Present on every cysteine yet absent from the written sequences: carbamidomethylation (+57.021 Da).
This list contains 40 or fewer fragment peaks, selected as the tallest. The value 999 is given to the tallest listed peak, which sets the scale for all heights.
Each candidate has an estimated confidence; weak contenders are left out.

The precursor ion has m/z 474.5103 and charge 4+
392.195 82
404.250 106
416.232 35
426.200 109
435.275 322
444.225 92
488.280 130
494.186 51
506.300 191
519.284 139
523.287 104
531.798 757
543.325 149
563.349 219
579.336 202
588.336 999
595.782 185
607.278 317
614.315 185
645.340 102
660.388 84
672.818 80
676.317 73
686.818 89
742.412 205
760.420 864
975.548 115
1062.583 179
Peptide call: YDLNTIISSKP[+15.9949]KDEKK - tentative, 40%; alternatively none of these - tentative, 60%
Precursor neutral mass: 1894.012 Da
Interpreted peaks:
| m/z | ion |
|---|---|
| 404.250 | y3 |
| 519.284 | y4 |
| 760.420 | y6 |
| 975.548 | y8 |
| 488.280 | y8++ |
| 1062.583 | y9 |
| 531.798 | y9++ |
| 588.336 | y10++ |
| 607.278 | b5 |
| 742.412 | y6-H2O |
| 523.287 | y9-NH3++ |
| 579.336 | y10-H2O++ |
| 614.315 | internal P[+15.9949]KDEK |

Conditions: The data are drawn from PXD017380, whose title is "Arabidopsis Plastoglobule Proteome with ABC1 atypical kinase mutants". Material from Arabidopsis thaliana was analysed. The sample: strain: Col-0; time: 2.5 weeks growth; medium: soil, 16 hour photoperiod. The protein sample was treated with trypsin for digestion. The spectra were recorded on Q Exactive.